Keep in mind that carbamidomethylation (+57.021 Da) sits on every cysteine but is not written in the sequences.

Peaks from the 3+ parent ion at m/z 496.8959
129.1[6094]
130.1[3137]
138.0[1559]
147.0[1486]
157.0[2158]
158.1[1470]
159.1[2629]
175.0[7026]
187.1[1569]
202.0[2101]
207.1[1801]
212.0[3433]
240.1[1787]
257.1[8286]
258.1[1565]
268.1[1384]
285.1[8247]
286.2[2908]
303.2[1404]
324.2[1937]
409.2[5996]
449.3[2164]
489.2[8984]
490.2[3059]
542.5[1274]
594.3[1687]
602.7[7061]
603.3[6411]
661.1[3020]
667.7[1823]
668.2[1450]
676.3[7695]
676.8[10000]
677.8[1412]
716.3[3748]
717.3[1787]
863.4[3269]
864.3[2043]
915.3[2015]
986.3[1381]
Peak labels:
- 175.0: y1 +R
- 303.2: y2 +Q
- 489.2: y3 +W
- 661.1: y5 +GD
- 409.2: y6++ +R
- 602.7: y10++
- 676.3: y11++ +F
- 285.1: b2 +HF
- 187.1: b3++ +S
- 157.0: y1-H2O
- 257.1: a2
- 159.1: imm W
- 490.2: y3 M+1
Likeliest peptide: HFSNADRGDWQR (secure, 99%)
PTMs: none
Formula: C63H89N23O20
Calculated mass: 1487.6654 Da
Intensity explained: 49%
Bonds covered: 8 of 11
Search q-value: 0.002
From protein: Chromodomain-helicase-DNA-binding protein 2 (CHD2, O14647)
Position in protein: 1631-1642
Taxon: Homo sapiens
Order not fixed by the main ion series: N4-D6, G8-D9

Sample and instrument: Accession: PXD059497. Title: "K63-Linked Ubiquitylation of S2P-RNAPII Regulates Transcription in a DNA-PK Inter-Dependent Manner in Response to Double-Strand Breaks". Organism of origin: Homo sapiens. Conditions of this sample: strain: U2OS; material: cell lysate immunoprecipitate; treatment: neocarzinostatin; time: 2 h; antibody: control IgG; extract: immunoprecipitation, on-bead digestion. Proteins were digested with trypsin. How were the spectra acquired? On Orbitrap Fusion Lumos, using HCD. Expect fragment mass errors of up to 0.5 m/z.